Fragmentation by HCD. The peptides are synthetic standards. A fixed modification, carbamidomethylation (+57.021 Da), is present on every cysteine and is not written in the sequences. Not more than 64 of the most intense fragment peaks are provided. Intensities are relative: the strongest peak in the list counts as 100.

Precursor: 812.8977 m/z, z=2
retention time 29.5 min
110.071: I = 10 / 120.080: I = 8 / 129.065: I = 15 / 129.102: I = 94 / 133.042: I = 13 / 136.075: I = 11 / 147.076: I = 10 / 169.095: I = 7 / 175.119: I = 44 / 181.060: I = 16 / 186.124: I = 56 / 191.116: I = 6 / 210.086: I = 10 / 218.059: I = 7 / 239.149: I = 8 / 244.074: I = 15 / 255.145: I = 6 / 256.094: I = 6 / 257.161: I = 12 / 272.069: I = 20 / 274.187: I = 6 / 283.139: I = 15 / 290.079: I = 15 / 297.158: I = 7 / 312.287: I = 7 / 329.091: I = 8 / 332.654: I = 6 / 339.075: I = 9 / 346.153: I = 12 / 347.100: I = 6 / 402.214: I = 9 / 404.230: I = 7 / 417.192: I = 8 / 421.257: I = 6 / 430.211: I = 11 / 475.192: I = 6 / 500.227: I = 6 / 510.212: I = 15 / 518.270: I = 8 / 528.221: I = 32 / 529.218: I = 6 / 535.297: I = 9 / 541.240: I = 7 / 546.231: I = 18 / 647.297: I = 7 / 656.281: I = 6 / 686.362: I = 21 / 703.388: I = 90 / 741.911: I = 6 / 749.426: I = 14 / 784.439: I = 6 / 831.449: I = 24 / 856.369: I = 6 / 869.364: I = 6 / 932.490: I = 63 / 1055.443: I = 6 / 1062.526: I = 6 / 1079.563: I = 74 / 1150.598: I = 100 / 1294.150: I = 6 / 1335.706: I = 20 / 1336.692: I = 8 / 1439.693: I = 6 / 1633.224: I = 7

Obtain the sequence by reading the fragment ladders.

At charge 2+, a precursor m/z of 812.8977 gives a neutral mass of 1623.781 Da.

y series from the C-terminal end, starting value H2O + H+ (19.018):
y1 175.119: +156.101 = R
y2 274.187: +99.068 = V
y3 421.257: +147.070 = F
y4 535.297: +114.040 = N
y6 703.388: +168.091 = a gap (could be A + P, in either order)
y7 831.449: +128.061 = Q
y8 932.490: +101.041 = T
y9 1079.563: +147.073 = F
y10 1150.598: +71.035 = A
y12 1335.706: +185.108 = a gap (could be G + K, in either order)
From the last y ion to the whole peptide (MH+): 289.08 = a gap (could be C(+57.02) + E, in either order)

b series, N-terminal residue first, counted from a proton (1.007):
b2 290.079: +289.072 = a gap (could be C(+57.02) + E, in either order)
b3 347.100: +57.021 = G
b4 475.192: +128.092 = K
b5 546.231: +71.039 = A

Sequence with mass gaps: (289.072 Da)GKAFTQ(168.091 Da)NFVR.

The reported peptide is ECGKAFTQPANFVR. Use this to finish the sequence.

EC[Carbamidomethyl] accounts for the 289.072 gap (calc. 289.073).
PA accounts for the 168.091 gap (calc. 168.090).
Peptide mass: 1623.783 Da (calculated).

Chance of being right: 0.99
Annotation: 175.119 -> y1 +R, 274.187 -> y2 +V, 421.257 -> y3 +F, 535.297 -> y4 +N, 703.388 -> y6 +PA, 831.449 -> y7 +Q, 932.490 -> y8 +T, 1079.563 -> y9 +F, 1150.598 -> y10 +A, 1335.706 -> y12 +GK, 290.079 -> b2 +EC, 347.100 -> b3 +G, 475.192 -> b4 +K, 546.231 -> b5 +A, 257.161 -> y2-NH3, 404.230 -> y3-NH3, 518.270 -> y4-NH3, 686.362 -> y6-NH3, 1062.526 -> y9-NH3, 272.069 -> b2-H2O, 329.091 -> b3-H2O, 528.221 -> b5-H2O, 169.095 -> internal PA, 186.124 -> internal GK, 218.059 -> internal CG, 283.139 -> internal PAN, 297.158 -> internal QPA, 346.153 -> internal CGK, 417.192 -> internal CGKA, 430.211 -> internal PANF, 120.080 -> imm. F, 133.042 -> imm. C(cam)